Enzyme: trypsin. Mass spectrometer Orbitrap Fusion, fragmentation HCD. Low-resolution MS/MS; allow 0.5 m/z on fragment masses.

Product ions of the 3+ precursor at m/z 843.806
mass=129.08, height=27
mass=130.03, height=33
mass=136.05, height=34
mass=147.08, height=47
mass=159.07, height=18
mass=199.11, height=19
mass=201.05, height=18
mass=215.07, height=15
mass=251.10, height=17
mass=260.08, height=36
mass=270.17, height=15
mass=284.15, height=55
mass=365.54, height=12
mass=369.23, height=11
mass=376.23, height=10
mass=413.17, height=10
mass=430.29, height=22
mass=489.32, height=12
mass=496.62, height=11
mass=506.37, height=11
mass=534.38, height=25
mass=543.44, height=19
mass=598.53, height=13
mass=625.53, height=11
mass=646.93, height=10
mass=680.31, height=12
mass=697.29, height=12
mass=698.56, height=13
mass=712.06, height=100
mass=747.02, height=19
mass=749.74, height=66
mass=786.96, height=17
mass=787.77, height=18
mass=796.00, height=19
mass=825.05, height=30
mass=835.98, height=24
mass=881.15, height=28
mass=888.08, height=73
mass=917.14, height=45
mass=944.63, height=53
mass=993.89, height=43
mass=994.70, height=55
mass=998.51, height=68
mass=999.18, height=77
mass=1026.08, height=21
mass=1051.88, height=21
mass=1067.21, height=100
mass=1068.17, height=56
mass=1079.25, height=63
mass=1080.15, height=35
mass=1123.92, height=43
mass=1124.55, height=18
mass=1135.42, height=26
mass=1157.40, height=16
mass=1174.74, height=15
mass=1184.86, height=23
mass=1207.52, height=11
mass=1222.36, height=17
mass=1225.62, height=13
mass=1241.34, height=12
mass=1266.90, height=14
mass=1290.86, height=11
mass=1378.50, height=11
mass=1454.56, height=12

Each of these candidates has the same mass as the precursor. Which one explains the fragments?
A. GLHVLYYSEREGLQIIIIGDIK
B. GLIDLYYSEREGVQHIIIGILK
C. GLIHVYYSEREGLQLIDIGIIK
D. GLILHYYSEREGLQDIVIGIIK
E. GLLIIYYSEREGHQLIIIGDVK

Candidate D. Matched b and y ions stand at 4 for A, 11 for B, 10 for C, 16 for D and 6 for E.

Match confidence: confident, 99%
Peaks accounted for: 129.08 -> y1-H2O | 136.05 -> immonium Y | 147.08 -> y1 | 260.08 -> y2 | 284.15 -> b3 | 413.17 -> y4-NH3 | 430.29 -> y4 | 506.37 -> a5 | 534.38 -> b5 | 543.44 -> y5 | 697.29 -> b6 | 712.06 -> y18+++ | 749.74 -> y19+++ | 825.05 -> y21+++ | 888.08 -> b15++ | 917.14 -> y16++ | 944.63 -> b16++ | 993.89 -> b17++ | 998.51 -> y9 or y17++ | 1067.21 -> y18++ | 1079.25 -> b19++ | 1123.92 -> y19++ | 1135.42 -> b20++